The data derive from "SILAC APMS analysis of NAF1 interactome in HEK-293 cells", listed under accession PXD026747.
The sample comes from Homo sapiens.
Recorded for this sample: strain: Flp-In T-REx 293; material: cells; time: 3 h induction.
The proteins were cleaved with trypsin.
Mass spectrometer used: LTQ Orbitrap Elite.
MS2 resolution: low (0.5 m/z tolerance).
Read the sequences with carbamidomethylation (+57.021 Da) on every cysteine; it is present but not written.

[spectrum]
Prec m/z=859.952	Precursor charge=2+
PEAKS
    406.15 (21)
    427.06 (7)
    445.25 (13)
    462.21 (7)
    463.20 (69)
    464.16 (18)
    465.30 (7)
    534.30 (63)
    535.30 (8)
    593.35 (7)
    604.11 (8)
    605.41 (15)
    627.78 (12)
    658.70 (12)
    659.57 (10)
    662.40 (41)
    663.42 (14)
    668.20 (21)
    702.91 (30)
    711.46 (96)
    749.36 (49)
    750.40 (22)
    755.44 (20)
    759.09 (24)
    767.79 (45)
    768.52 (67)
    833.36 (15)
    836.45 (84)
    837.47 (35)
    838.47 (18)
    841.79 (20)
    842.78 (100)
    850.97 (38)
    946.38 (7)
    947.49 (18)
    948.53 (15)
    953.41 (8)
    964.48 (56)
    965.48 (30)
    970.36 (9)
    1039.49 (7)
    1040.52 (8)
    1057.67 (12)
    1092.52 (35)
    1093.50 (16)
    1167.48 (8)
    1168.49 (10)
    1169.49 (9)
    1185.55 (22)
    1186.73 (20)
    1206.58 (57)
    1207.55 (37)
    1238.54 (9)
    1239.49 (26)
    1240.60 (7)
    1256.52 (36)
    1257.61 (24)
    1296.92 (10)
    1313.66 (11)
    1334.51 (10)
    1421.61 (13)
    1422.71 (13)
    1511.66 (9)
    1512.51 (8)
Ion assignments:
406.15 → y4
463.20 → y5 +G
534.30 → y6 +A
605.41 → y7 +A
662.40 → y8 +G
749.36 → y9 +S
836.45 → y10 +S
964.48 → y11 +Q
1092.52 → y12 +Q
1206.58 → y13 +N
1334.51 → y14 +Q
1421.61 → y15 +S
711.46 → y15^2
767.79 → y16^2 +L
755.44 → b7
970.36 → b9 +QS
1185.55 → b12 +SGA
1256.52 → b13 +A
1313.66 → b14 +G
1511.66 → b16 +PT
445.25 → y5-H2O
946.38 → y11-H2O
947.49 → y11-NH3
953.41 → b9-NH3
1039.49 → b10-H2O
1040.52 → b10-NH3
1167.48 → b12-H2O
1168.49 → b12-NH3
1238.54 → b13-H2O
1239.49 → b13-NH3
850.97 → parent-H2O^2
464.16 → y5 isotope
535.30 → y6 isotope
663.42 → y8 isotope
750.40 → y9 isotope
837.47 → y10 isotope
965.48 → y11 isotope
1093.50 → y12 isotope
1186.73 → b12 isotope
1207.55 → y13 isotope
1240.60 → b13-NH3 isotope
1257.61 → b13 isotope
1422.71 → y15 isotope
1512.51 → b16 isotope
Proposed peptides:
  LALSQNQQSSGAAGPTGK[Label:2H(4)] 99%
Modified residues: a SILAC label on K18 | Elemental formula: C70H115[2H]4N23O27 | Calculated monoisotopic mass: 1717.8897 Da | Share of listed intensity explained: 74% | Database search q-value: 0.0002 | From protein: Luc7-like protein 3 (LUC7L3, O95232) | Residues: 107-124 | Taxon: Homo sapiens